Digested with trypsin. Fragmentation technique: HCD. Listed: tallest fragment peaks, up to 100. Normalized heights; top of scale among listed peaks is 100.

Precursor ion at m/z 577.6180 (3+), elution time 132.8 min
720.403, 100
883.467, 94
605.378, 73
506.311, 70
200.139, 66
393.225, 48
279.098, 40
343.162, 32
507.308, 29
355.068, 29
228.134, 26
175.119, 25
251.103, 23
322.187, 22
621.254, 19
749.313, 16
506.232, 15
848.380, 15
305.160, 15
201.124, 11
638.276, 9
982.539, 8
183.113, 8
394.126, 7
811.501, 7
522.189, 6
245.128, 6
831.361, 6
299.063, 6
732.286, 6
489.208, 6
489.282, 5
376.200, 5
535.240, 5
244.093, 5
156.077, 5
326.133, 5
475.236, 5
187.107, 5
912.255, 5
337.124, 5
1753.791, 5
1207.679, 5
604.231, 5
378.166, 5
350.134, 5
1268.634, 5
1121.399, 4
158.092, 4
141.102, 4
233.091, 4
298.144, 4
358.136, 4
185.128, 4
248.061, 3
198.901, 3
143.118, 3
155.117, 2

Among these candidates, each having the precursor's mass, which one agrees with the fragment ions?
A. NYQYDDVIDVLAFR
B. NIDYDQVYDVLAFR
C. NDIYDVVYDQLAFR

NIDYDQVYDVLAFR (B). The number of matched b and y ions is 6 for A, 14 for B and 7 for C.

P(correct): 99%
Ions assigned: y1 175.119, y2 322.187, y3 393.225, y4 506.311, y5 605.378, y6 720.403, y7 883.467, y8 982.539, b2 228.134, b3 343.162, b4 506.232, b5 621.254, b6 749.313, b7 848.380, y1-NH3 158.092, y2-NH3 305.160, y3-NH3 376.200, y4-NH3 489.282, b3-NH3 326.133, b5-NH3 604.231, b6-NH3 732.286, b7-NH3 831.361, a2 200.139, int(LA) 185.128, int(DQ) 244.093, int(DY-CO) 251.103, int(DY) 279.098, int(VYD) 378.166, int(DYD) 394.126